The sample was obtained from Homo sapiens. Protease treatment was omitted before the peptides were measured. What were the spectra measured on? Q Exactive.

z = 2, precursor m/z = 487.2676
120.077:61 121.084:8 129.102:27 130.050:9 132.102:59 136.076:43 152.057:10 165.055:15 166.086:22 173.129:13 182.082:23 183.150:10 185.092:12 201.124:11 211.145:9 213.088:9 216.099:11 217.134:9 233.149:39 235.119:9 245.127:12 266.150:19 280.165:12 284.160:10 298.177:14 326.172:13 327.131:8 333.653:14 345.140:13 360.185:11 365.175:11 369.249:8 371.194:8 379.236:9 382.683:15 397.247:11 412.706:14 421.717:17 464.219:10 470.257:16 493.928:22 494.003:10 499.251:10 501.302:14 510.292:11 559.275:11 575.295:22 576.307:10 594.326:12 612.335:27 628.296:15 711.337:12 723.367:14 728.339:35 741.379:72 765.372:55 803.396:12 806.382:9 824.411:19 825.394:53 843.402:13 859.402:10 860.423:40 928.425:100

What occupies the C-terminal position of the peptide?
Leucine or isoleucine [L/I].

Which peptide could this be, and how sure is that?
1. LPSVSQETL [high]

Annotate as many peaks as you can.
y1 (132.102) | a2 (183.150) | b2 (211.145) | y2 (233.149) | internal-PSV-H2O (266.150) | b3-H2O (280.165) | internal-PSV (284.160) | b3 (298.177) | internal-SQE-H2O (327.131) | internal-SQE (345.140) | a4 (369.249) | internal-PSVS (371.194) | b4-H2O (379.236) | b4 (397.247) | internal-PSVSQ (499.251) | y5-H2O (559.275) | b6-H2O (594.326) | b6 (612.335) | internal-PSVSQE (628.296) | b7-H2O (723.367) | b7 (741.379) | b8-H2O (824.411) | b8-NH3 (825.394) | y8-NH3 (843.402)

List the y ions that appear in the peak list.
y1 and y2.

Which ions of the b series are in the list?
b2, b3, b4, b6 and b7.

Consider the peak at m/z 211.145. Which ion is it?
m/z 211.145 represents b2, namely the first 2 residues (LP), charge 1+.